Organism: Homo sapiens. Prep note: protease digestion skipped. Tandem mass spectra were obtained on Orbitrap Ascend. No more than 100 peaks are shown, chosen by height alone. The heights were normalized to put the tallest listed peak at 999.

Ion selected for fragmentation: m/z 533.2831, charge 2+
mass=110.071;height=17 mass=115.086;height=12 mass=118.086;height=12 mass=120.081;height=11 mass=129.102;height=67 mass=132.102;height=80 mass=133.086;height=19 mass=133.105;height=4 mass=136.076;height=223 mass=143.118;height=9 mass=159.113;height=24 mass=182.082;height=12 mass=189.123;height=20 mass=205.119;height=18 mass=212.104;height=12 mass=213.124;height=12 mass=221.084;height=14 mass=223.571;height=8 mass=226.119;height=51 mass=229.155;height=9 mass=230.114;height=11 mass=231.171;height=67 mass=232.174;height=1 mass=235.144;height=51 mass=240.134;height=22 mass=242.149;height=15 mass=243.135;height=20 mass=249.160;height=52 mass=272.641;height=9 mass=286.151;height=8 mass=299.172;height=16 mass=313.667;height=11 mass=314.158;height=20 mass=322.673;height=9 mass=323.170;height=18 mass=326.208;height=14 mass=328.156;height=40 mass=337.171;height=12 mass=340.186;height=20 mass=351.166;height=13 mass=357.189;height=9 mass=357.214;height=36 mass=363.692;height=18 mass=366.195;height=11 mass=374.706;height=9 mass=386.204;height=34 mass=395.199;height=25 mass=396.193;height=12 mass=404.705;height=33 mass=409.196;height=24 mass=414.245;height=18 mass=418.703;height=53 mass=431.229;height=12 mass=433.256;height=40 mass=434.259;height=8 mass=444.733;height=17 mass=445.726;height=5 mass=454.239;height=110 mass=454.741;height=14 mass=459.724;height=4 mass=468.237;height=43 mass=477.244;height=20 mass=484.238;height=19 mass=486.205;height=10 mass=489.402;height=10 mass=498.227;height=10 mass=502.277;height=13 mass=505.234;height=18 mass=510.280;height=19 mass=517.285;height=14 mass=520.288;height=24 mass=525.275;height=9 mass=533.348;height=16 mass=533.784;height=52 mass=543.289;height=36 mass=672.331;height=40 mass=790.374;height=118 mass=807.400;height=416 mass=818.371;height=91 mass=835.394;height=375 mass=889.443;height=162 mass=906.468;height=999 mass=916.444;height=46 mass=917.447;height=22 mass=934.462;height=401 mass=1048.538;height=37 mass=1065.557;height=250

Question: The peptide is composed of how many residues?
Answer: Peptide length = 8 residues.

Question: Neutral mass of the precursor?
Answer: 1064.552 Da, from (m/z − 1.00728) × 2.

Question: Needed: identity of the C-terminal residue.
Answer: Leucine or isoleucine (L/I).

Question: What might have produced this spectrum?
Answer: KEREEYVL, 0.99

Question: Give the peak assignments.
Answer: 132.10 y_1, 231.17 y_2, 414.25 b_3, 543.29 b_4, 672.33 b_5, 835.39 b_6, 934.46 b_7, 240.13 b_2-H2O, 525.28 b_4-H2O, 328.16 b_5-NH3^2, 818.37 b_6-NH3, 409.20 b_6-H2O^2, 916.44 b_7-H2O, 807.40 a_6, 906.47 a_7, 1065.56 p, 136.08 immonium Y, 133.11 y_1 13C, 232.17 y_2 13C, 917.45 b_7-H2O 13C